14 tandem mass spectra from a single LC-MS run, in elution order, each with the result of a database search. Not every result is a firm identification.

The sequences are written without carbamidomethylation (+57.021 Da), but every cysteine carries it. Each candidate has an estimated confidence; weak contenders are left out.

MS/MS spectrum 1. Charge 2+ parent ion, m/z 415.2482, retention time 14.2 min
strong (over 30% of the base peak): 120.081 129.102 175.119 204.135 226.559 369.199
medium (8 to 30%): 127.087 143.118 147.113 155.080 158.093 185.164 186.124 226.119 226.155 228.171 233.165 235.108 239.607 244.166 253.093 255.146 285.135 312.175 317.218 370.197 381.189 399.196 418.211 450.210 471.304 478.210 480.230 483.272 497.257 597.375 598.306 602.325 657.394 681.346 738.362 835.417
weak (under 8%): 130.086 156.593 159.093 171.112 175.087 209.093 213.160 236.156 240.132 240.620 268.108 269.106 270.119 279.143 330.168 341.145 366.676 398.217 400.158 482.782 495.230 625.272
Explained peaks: -
Proposed sequence: unassigned

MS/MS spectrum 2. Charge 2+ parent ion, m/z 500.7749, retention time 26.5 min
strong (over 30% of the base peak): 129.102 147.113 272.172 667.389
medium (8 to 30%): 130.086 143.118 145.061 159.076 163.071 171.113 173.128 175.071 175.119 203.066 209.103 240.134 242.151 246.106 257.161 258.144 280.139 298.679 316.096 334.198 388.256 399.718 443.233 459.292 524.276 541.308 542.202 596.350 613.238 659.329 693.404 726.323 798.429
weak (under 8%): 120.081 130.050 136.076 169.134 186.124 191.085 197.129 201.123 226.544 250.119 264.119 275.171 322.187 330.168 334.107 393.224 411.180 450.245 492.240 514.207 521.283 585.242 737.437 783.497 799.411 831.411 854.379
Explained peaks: -
Proposed sequence: no confident match

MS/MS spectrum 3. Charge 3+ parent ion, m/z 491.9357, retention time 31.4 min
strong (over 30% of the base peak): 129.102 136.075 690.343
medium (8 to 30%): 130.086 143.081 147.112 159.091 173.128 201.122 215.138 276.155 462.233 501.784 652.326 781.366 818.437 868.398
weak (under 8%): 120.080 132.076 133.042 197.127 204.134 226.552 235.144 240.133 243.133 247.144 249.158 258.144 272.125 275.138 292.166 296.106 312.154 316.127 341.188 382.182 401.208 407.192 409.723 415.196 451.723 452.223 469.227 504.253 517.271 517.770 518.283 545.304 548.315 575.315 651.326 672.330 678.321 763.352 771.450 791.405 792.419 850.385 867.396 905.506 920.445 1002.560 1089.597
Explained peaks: 147.112 (y1), 792.419 (y6), 905.506 (y7), 1002.560 (y8), 501.784 (y8++), 1089.597 (y9), 545.304 (y9++), 143.081 (b2), 272.125 (b3), 129.102 (y1-H2O), 130.086 (y1-NH3)
Proposed sequence: AAEISPLEEMKKK - very likely, 90%
Probably mixed in: YKDLWEK [z=2] - 276.155 (y2), 292.166 (b2), 407.192 (b3), 462.233 (y3), 575.315 (y4), 690.343 (y5), 818.437 (y6)

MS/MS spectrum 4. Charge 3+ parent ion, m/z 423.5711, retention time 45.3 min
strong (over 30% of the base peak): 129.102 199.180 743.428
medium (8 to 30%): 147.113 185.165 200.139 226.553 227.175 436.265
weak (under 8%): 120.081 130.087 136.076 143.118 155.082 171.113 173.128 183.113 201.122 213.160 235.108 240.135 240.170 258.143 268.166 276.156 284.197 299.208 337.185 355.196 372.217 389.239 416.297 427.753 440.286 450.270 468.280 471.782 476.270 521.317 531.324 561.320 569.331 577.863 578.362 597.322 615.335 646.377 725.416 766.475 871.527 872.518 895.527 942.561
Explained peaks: 147.113 (y1), 416.297 (y3), 531.324 (y4), 561.320 (y9++), 129.102 (y1-H2O), 130.087 (y1-NH3), 200.139 (y3-NH3++), 120.081 (imm F)
Proposed sequence: FKDFSIDLRK - toss-up, 50%
Probably mixed in: LIVAKPGISLEK [z=3] - 227.175 (b2), 276.156 (y2), 389.239 (y3), 476.270 (y4), 646.377 (y6), 743.428 (y7), 871.527 (y8), 942.561 (y9)

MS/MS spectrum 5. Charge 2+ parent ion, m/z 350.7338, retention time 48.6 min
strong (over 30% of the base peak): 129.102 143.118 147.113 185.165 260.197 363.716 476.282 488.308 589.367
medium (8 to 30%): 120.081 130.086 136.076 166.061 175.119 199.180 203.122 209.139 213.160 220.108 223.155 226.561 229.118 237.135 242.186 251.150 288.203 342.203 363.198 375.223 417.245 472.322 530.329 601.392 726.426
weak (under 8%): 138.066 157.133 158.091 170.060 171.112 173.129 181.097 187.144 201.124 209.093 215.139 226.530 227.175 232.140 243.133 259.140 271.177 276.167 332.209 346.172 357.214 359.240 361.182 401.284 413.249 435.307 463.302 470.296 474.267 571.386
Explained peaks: -
Proposed sequence: no confident match
A peptide near this m/z would explain some peaks: LLVHLISTR [z=3] - 175.119 (y1), 227.175 (b2), 276.167 (y2), 363.198 (y3), 463.302 (b4), 476.282 (y4), 589.367 (y5), 726.426 (y6)

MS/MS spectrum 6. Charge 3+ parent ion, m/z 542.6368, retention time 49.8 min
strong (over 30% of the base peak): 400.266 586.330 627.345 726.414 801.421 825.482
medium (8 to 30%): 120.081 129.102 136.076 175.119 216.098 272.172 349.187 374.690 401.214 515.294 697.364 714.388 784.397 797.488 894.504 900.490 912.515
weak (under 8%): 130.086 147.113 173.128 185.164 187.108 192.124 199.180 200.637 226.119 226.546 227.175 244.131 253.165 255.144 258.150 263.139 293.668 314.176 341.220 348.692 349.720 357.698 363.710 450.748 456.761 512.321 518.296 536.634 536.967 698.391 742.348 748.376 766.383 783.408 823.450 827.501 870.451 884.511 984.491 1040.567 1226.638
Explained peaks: -
Proposed sequence: unidentified

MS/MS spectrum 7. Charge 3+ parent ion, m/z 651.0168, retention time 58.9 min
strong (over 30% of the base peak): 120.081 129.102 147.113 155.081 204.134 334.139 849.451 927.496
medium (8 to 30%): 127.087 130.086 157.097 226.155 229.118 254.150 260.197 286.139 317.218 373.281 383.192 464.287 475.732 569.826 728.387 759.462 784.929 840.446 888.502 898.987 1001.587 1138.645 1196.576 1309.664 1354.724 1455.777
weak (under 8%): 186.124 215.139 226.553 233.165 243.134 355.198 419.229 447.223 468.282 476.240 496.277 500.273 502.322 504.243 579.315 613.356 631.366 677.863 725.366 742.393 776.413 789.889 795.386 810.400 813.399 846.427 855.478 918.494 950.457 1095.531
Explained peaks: 147.113 (y1), 260.197 (y2), 373.281 (y3), 502.322 (y4), 631.366 (y5), 579.315 (b10++), 725.366 (b12++), 789.889 (b13++), 846.427 (b14++), 129.102 (y1-H2O), 130.086 (y1-NH3), 613.356 (y5-H2O), 776.413 (y6-H2O)
Proposed sequence: MRDAINKQISYEEILK - very likely, 85%

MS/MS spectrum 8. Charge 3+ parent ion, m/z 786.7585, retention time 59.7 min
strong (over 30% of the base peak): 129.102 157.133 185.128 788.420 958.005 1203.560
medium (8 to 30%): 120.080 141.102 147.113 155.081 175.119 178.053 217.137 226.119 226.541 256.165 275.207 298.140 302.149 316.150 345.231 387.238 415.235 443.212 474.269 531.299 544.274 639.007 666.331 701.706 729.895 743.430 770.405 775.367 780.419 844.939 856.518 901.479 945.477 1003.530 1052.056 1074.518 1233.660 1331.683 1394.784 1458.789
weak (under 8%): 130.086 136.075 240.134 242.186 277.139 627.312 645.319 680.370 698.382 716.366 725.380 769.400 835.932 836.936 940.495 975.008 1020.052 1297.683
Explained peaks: -
Proposed sequence: no peptide assigned

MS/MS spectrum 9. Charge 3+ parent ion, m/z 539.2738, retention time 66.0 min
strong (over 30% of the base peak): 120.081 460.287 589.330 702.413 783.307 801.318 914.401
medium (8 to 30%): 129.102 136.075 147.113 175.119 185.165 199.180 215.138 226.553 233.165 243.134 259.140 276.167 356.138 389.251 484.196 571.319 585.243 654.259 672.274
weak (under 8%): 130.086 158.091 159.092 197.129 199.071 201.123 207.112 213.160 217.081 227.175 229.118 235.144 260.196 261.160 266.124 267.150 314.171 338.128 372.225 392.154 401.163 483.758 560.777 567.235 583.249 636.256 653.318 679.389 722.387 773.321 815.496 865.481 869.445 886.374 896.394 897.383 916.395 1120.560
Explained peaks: -
Proposed sequence: unassigned

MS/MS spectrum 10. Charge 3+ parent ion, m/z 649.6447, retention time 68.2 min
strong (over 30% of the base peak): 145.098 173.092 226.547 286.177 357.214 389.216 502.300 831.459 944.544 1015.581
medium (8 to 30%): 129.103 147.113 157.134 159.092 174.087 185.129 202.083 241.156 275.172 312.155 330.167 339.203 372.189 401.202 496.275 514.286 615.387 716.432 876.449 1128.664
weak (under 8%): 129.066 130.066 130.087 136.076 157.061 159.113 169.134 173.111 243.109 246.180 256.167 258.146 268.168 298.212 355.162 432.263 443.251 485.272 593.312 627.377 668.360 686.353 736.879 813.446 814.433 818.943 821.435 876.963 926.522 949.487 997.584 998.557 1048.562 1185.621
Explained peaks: -
Proposed sequence: none found

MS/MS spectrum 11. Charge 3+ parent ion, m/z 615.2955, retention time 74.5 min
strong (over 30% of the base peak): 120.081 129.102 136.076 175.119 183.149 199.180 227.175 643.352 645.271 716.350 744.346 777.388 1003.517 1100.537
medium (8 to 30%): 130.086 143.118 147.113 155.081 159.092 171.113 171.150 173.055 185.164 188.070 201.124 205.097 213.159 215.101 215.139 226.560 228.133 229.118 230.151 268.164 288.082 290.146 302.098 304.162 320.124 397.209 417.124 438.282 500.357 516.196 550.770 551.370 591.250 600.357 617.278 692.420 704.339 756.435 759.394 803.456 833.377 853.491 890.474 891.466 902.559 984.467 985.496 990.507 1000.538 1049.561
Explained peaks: -
Proposed sequence: not identified

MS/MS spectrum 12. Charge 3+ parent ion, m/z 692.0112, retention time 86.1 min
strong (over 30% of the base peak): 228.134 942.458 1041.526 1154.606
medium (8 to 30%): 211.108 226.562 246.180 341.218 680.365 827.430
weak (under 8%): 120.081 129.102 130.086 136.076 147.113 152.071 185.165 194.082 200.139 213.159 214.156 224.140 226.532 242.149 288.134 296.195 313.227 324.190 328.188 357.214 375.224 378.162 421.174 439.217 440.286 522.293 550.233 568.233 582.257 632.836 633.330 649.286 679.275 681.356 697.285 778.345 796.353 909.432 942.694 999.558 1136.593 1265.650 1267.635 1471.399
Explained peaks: -
Proposed sequence: not identified
A peptide near this m/z would explain some peaks: VQLVDFGTFEVK [z=2] - 147.113 (y1), 228.134 (b2), 246.180 (y2), 341.218 (b3), 375.224 (y3), 440.286 (b4), 522.293 (y4), 680.365 (y6), 827.430 (y7), 942.458 (y8), 1041.526 (y9), 1154.606 (y10)

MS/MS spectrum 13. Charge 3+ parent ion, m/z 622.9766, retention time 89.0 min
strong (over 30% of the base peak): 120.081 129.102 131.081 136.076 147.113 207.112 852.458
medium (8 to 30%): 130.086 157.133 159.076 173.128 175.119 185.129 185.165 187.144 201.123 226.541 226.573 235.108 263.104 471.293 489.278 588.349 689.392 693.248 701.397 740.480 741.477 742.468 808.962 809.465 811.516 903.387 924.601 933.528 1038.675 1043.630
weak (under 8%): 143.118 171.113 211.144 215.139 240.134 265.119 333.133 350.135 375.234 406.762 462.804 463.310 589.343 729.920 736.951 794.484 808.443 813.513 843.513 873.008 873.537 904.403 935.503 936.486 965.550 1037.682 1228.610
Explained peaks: -
Proposed sequence: no peptide assigned

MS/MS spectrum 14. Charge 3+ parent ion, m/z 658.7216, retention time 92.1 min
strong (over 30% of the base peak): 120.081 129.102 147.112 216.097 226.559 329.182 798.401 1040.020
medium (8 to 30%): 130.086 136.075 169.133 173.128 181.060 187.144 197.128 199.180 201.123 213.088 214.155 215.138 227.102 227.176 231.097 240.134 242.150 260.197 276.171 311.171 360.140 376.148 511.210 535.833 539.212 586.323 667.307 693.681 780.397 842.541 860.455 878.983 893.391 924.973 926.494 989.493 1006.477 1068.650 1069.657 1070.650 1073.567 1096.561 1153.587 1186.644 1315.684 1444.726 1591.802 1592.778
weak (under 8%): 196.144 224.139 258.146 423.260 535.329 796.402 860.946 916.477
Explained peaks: 147.112 (y1), 260.197 (y2), 916.477 (y7), 242.150 (b2), 129.102 (y1-H2O), 130.086 (y1-NH3), 224.139 (b2-H2O), 214.155 (a2), 136.075 (imm Y)
Proposed sequence: QLLNILHIIHLYNEIK - toss-up, 60%

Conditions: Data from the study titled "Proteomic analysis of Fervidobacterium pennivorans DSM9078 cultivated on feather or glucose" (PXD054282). Material from Fervidobacterium pennivorans DSM 9078 was analysed. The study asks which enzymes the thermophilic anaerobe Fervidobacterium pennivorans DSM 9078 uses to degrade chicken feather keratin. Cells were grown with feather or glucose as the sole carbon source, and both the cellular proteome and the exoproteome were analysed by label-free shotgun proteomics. Sample conditions: strain: DSM 9078; genome: CP003260. The enzyme used for digestion was trypsin. These spectra were measured on Orbitrap Exploris 480.